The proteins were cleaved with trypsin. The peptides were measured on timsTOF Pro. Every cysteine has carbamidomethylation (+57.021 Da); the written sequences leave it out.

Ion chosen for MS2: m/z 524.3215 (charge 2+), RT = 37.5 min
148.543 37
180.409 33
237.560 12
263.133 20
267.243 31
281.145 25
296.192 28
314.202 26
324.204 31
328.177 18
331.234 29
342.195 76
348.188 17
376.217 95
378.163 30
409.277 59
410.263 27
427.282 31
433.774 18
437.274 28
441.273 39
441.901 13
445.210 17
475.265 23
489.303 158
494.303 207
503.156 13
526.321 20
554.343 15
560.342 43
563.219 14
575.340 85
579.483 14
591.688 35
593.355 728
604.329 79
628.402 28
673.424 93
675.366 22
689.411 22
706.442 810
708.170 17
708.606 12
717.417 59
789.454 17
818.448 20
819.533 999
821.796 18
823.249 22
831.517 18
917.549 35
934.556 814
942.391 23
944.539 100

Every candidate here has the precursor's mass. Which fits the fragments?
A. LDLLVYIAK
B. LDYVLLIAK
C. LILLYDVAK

Best fit: A
Matching b and y ions: 8 for A, 6 for B and 1 for C.

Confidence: almost certain
Peak identities: 819.533 (y7), 934.556 (y8), 706.442 (y6), 593.355 (y5), 494.303 (y4), 489.303 (int LLVY), 717.417 (b6), 917.549 (y8-NH3), 331.234 (y3), 437.274 (b4-H2O), 410.263 (y7++), 314.202 (a3), 689.411 (y6-NH3), 348.188 (int YIA)